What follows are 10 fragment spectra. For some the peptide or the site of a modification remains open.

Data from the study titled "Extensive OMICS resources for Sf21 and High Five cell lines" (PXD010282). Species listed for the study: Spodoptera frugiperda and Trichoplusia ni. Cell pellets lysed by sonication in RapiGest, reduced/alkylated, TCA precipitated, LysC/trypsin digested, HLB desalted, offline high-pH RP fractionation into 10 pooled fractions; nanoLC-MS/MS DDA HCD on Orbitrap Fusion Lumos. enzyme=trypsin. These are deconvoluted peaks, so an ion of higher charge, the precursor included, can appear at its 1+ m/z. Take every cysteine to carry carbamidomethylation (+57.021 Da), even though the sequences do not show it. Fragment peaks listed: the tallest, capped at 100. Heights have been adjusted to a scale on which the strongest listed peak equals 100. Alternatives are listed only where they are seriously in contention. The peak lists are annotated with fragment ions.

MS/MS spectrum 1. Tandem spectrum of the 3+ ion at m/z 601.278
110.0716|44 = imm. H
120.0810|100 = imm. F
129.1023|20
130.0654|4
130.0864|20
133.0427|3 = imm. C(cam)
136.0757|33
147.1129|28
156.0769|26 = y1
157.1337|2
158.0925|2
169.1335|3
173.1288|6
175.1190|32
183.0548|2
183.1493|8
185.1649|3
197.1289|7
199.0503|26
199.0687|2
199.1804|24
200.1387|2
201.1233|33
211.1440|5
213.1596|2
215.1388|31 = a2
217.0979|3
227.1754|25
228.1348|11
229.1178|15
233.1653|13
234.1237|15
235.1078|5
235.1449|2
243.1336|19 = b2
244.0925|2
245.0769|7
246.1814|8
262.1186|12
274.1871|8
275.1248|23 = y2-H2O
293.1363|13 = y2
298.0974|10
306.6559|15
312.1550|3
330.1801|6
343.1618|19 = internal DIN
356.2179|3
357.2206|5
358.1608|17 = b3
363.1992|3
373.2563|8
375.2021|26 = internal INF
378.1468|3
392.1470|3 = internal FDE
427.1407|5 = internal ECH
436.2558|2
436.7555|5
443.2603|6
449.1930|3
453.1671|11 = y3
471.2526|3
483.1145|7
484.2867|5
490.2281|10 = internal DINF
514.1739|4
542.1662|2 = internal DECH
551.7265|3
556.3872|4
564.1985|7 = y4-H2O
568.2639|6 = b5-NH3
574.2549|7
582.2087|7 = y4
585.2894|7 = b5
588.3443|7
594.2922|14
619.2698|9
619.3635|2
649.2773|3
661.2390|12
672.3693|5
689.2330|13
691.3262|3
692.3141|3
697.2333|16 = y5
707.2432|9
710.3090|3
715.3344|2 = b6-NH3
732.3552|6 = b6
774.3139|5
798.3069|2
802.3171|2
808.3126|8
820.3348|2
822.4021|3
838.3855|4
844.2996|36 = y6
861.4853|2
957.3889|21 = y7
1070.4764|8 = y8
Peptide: IEDINFLIFDECHH 99%
Calculated monoisotopic mass: 1800.8141 Da | Termini: one end was not made by the enzyme

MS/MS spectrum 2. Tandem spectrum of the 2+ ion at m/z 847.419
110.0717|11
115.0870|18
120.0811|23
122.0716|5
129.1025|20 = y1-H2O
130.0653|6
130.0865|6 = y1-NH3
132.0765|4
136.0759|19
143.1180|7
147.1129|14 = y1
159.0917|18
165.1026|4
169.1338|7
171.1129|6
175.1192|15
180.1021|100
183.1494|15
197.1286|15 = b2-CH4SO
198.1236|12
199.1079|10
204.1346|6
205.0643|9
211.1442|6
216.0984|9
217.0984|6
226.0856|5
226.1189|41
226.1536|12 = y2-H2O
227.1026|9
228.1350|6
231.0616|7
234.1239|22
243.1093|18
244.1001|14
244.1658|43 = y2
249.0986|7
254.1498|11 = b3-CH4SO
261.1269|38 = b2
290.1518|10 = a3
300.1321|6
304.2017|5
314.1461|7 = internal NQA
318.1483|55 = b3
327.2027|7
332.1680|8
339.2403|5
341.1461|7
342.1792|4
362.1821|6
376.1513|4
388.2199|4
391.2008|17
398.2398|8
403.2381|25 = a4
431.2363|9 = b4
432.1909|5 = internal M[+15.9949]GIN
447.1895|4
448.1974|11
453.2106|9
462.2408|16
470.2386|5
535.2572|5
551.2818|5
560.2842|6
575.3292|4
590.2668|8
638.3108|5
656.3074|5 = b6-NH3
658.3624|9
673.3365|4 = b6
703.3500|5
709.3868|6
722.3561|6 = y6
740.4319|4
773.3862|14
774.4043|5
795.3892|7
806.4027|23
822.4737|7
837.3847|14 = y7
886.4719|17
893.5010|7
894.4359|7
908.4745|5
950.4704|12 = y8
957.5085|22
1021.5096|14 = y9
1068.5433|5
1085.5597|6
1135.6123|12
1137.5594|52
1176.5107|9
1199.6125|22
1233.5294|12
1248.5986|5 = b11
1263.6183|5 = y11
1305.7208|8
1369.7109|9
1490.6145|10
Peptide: LM[+15.9949]GINQAIDM[+31.9898]IAMPK 65%; LM[+15.9949]GINQAIDMIAM[+31.9898]PK 25%
The fragments leave the site open.

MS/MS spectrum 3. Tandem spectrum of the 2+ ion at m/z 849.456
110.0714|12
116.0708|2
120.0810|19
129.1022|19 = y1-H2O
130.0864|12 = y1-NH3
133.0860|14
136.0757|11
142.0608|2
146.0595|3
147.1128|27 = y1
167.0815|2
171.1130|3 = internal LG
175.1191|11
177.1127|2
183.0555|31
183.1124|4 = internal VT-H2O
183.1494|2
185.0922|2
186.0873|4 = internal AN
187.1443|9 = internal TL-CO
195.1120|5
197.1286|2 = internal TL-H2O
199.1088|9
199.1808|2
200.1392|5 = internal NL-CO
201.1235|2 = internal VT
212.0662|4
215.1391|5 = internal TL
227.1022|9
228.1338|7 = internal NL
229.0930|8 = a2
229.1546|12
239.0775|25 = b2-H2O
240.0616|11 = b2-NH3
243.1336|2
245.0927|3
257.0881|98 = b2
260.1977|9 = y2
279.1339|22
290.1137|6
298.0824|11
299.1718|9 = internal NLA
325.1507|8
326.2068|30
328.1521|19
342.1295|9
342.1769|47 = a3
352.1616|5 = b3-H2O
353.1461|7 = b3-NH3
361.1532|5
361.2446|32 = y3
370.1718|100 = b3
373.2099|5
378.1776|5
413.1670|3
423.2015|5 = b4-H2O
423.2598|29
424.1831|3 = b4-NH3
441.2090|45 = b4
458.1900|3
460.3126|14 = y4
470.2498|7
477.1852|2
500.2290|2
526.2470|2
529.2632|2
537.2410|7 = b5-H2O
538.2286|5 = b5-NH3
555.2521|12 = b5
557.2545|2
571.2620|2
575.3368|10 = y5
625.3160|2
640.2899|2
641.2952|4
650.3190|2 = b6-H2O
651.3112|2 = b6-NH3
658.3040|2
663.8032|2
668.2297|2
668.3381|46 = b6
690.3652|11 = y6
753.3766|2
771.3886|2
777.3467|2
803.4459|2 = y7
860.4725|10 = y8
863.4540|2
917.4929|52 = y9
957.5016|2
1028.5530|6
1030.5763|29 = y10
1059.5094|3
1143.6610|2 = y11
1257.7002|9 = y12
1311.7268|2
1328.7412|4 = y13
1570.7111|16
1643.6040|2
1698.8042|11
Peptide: [+27.9949]-NNLANLLGGIDDVTLK 75%; none of these 25%

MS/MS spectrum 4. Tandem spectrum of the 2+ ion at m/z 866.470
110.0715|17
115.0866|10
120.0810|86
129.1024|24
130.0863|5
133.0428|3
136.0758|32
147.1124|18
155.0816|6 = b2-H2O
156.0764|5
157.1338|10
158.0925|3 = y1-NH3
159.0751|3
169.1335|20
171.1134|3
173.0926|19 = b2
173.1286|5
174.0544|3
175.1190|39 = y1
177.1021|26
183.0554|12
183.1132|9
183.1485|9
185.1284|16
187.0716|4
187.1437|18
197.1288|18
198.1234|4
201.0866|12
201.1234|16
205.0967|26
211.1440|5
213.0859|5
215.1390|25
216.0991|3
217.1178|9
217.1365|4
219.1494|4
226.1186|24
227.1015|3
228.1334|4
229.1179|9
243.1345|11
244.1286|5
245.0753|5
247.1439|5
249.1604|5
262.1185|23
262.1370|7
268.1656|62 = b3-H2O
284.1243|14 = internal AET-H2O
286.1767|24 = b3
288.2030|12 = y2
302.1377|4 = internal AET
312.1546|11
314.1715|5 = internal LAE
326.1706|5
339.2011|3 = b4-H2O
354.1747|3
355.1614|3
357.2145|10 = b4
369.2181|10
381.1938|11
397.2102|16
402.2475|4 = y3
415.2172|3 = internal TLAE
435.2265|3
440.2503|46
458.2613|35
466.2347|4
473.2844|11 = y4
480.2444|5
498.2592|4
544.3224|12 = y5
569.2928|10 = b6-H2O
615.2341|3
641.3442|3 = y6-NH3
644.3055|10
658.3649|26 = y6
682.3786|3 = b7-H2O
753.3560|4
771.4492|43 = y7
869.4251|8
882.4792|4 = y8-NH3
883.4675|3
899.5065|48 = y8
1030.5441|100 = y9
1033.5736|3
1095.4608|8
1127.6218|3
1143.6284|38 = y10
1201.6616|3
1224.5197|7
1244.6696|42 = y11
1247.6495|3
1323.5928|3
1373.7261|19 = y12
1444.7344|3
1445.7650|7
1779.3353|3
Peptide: ATLAETLMQLNAANLR via the M+2 peak 99%
Calculated monoisotopic mass: 1728.9193 Da

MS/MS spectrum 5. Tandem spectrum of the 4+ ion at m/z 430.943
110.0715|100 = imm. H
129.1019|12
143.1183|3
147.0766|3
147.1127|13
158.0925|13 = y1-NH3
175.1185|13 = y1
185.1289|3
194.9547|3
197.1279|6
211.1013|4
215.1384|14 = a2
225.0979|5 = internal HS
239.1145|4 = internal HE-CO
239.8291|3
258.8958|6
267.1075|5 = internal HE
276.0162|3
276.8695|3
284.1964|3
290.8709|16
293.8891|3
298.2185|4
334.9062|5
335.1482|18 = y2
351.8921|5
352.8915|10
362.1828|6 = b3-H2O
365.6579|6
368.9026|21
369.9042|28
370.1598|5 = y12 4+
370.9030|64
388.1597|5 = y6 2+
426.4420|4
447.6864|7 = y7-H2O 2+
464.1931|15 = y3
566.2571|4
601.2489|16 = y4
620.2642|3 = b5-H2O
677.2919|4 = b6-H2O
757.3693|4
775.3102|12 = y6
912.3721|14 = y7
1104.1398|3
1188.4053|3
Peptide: ELHEEGLHSSHECR via the M+1 peak 90%
Calculated monoisotopic mass: 1718.7431 Da

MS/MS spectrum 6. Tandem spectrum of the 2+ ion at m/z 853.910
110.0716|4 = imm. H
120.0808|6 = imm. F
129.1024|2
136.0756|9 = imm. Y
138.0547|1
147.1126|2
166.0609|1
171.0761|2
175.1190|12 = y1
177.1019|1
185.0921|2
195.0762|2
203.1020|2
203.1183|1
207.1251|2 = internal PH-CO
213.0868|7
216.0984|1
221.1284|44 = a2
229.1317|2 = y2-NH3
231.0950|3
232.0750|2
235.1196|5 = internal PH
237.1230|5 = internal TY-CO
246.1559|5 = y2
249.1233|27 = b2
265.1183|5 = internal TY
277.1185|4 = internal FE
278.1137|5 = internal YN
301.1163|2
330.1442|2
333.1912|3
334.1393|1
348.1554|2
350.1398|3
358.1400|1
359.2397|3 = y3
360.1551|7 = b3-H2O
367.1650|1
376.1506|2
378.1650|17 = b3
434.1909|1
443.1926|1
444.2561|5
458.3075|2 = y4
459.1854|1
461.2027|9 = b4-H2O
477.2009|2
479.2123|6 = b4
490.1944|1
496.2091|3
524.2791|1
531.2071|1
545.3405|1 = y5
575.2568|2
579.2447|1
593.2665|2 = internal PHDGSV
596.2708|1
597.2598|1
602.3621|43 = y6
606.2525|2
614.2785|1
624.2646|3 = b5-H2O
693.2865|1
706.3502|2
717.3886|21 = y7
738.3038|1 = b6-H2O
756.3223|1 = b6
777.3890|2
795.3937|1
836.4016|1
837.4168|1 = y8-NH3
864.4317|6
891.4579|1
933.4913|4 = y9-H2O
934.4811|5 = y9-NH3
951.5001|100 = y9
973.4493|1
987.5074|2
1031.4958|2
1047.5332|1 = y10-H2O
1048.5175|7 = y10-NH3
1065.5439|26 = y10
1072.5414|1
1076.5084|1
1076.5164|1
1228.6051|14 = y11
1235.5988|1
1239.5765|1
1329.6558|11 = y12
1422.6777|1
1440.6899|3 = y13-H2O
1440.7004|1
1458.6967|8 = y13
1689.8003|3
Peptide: TFETYNPHDGSVIAR 75%; none of these 25%

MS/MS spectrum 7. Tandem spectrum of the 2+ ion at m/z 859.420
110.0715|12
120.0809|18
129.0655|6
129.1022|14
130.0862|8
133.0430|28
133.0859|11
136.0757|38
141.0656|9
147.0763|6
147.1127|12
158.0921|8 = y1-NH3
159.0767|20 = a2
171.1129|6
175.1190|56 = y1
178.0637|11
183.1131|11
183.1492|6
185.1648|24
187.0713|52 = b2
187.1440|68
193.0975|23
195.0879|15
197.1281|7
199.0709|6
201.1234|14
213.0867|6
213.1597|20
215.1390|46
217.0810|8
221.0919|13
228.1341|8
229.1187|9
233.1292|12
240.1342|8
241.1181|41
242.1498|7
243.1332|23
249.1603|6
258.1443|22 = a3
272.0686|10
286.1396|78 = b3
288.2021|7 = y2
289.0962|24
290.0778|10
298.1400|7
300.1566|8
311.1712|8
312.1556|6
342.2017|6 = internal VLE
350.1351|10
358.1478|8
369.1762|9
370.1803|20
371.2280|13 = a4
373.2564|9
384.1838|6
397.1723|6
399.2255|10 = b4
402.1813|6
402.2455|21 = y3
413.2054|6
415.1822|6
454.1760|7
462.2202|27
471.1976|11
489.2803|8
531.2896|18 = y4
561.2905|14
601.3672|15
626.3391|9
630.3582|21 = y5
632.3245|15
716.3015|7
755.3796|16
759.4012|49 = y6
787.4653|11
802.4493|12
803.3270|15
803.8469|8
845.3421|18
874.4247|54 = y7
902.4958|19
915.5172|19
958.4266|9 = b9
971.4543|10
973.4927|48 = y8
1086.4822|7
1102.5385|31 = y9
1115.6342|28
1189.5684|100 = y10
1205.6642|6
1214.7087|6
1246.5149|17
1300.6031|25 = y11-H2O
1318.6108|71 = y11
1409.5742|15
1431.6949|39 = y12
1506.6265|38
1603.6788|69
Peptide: N[+0.9840]AVLESEVDEVENLR via the M+1 peak 90%
Calculated monoisotopic mass: 1715.8214 Da | Source protein: SFRICE_037630 (SFRICE_037630, A0A2H1V050)

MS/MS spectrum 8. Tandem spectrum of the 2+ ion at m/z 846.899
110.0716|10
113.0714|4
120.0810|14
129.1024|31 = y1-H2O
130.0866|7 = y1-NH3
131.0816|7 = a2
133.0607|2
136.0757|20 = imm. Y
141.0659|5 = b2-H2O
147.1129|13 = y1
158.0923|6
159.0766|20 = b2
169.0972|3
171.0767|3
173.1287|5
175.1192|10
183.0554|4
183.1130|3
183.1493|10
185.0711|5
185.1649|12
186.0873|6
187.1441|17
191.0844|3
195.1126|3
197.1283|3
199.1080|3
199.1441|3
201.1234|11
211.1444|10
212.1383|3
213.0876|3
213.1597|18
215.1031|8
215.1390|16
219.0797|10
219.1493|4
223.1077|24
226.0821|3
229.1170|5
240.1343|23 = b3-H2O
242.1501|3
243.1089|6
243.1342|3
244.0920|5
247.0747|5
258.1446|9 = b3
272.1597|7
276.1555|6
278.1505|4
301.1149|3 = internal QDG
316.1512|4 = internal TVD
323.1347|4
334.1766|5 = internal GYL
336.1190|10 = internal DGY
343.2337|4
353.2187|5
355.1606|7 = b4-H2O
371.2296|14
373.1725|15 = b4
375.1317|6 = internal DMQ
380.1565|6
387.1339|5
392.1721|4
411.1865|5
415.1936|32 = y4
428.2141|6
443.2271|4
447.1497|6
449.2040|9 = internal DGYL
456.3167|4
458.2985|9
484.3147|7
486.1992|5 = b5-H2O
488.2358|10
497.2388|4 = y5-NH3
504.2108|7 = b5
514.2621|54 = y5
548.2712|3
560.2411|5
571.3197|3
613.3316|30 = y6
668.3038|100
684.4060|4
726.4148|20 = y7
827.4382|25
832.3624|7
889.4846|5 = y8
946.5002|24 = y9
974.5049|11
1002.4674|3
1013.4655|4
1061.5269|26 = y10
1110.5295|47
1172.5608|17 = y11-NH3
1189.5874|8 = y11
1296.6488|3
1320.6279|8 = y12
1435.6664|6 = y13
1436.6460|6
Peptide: GTVDMQDGYLVVN[-17.0265]GNK 35%; GTVDMQDGYLVVNGN[-17.0265]K 35%; none of these 30%
The fragments leave the site open.

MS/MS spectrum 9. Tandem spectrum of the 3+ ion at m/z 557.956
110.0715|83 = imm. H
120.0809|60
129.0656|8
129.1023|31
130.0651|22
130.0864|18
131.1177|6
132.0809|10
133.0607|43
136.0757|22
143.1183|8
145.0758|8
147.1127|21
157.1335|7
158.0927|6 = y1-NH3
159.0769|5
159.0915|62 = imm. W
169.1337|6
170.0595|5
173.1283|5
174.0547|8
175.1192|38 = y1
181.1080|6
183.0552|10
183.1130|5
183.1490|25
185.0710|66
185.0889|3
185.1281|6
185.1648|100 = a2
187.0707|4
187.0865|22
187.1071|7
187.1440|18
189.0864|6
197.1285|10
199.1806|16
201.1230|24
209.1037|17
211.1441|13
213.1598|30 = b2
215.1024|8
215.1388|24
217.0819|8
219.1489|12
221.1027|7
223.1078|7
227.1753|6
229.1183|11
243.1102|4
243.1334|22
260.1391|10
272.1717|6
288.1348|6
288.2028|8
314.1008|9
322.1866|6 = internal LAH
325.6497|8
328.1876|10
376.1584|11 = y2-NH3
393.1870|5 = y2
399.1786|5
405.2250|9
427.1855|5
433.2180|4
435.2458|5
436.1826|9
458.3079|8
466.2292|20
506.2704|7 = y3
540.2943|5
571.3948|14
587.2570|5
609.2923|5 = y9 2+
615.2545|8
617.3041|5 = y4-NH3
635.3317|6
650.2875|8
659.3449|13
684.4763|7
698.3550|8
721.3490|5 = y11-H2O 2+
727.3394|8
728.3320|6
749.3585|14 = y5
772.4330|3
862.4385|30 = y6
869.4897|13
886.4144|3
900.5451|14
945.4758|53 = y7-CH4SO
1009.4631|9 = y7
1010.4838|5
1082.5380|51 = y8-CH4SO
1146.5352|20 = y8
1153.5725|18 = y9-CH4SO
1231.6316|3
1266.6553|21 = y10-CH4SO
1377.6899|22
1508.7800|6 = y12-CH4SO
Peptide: VLELAHM[+15.9949]LDQLW[+31.9898]R 90%
Calculated monoisotopic mass: 1670.8450 Da

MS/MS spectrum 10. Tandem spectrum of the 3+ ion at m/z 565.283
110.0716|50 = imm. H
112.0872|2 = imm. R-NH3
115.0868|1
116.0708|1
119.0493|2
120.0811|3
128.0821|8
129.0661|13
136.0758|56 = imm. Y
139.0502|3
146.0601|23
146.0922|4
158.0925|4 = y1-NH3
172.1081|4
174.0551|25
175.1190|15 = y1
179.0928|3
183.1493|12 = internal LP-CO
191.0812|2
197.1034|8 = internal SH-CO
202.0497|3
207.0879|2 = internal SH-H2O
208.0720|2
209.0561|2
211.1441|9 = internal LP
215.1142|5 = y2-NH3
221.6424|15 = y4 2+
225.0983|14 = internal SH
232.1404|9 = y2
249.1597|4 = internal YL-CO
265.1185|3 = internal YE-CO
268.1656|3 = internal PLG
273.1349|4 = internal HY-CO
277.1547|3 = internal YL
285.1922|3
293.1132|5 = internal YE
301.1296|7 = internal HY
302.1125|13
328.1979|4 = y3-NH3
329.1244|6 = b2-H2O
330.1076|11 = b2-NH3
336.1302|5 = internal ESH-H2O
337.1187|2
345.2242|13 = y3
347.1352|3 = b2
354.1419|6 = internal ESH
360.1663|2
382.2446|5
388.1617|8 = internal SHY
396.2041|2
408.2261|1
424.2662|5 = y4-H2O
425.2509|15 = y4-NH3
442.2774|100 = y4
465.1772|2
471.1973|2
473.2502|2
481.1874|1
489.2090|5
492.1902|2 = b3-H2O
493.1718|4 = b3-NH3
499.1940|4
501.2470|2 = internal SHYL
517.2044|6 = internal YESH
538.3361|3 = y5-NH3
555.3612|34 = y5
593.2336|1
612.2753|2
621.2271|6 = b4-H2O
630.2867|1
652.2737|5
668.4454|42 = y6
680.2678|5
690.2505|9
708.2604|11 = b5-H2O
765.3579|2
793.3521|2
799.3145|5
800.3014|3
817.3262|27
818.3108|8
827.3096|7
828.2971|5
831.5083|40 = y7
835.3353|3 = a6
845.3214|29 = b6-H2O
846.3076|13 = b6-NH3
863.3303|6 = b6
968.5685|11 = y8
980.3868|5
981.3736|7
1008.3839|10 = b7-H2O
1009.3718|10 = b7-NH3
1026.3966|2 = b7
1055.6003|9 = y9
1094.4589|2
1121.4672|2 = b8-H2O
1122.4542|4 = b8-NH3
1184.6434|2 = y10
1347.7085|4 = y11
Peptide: QW[+31.9898]YESHYLLPLGR 90%
Calculated monoisotopic mass: 1692.8260 Da